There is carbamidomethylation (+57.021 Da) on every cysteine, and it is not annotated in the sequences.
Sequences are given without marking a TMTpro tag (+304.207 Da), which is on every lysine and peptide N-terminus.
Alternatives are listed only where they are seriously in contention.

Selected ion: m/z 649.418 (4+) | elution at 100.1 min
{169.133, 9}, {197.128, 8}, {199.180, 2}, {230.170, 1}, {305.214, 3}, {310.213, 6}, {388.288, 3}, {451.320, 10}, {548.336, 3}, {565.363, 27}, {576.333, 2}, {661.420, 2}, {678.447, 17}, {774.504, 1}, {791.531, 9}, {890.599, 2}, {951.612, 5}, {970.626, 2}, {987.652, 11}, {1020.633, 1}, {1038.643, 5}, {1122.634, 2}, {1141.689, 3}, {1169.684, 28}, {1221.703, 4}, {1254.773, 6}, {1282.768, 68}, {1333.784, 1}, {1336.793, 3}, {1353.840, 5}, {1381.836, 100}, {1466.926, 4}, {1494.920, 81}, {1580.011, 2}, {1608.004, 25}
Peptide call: VKDSMLVLLPVLLNK
P(correct): 99%
Mods: only the fixed ones; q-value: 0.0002; Protein match: Syntaxin binding protein 3 (Stxbp3, Q99PV2); Location: 383-397; Species: Rattus norvegicus; Precursor neutral mass: 2593.643 Da; Stretches of unproven order: V1-D3
Annotated peaks: 1381.836 [b7] | 1494.920 [b8] | 1282.768 [b6] | 1169.684 [b5] | 565.363 [y2] | 1608.004 [b9] | 678.447 [y3] | 987.652 [y6] | 451.320 [y1] | 791.531 [y4] | 169.133 [int(PV-CO)] | 197.128 [int(PV)] | 310.213 [int(LPV)] | 1254.773 [a6] | 951.612 [b3] | 1038.643 [b4] | 1353.840 [a7] | 1466.926 [a8] | 548.336 [y2-NH3] | 305.214 [cleaved tag] | 1141.689 [a5] | 661.420 [y3-NH3] | 890.599 [y5] | 970.626 [y6-NH3] | 1580.011 [a9] | 1020.633 [b4-H2O] | 774.504 [y4-NH3]

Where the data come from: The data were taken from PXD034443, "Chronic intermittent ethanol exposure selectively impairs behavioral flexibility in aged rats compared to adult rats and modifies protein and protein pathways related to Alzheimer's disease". This sample is of Rattus norvegicus origin. Sample conditions: material: hippocampus; time: aged (70 weeks old at start); tmt mix: ethanol gavage and water gavage rats; fraction: 8. Proteins were proteolysed with trypsin. The instrument was Q Exactive HF.